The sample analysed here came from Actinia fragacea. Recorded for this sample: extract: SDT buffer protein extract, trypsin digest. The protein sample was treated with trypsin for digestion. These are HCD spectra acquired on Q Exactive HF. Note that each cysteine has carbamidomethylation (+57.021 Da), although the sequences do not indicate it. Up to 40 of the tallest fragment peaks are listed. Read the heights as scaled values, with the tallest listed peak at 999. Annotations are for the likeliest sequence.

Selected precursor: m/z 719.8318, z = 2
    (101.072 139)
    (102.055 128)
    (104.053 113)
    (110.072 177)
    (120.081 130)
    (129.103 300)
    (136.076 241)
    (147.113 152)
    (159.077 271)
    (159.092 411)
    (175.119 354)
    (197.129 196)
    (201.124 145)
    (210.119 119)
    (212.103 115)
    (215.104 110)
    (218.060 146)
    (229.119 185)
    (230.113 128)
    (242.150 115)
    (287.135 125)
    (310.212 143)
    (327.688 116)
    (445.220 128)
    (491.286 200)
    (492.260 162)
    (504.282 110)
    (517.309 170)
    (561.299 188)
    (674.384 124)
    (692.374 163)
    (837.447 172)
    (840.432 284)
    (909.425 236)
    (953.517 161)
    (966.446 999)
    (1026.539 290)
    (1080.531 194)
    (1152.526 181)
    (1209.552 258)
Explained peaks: y1 (175.119), y4 (492.260), y6 (692.374), y8 (909.425), y9 (966.446), y10 (1152.526), y11 (1209.552), b2 (159.077), b3 (230.113), b4 (287.135), b3-H2O (212.103), internal TV (201.124), internal GC (218.060), imm. M (104.053), imm. W (159.092)
Proposed sequence: TGAGWGGCTVSMVR [secure]
Calculated mass: 1437.6493 Da; Cleavages seen: 8 of 13; From protein: N-acetylgalactosamine kinase-like (LOC116295842, A0A6P8HWA6); Protein positions: 422-435; Stretches of unproven order: T1-G2, G7-C8, T9-V10, S11-V13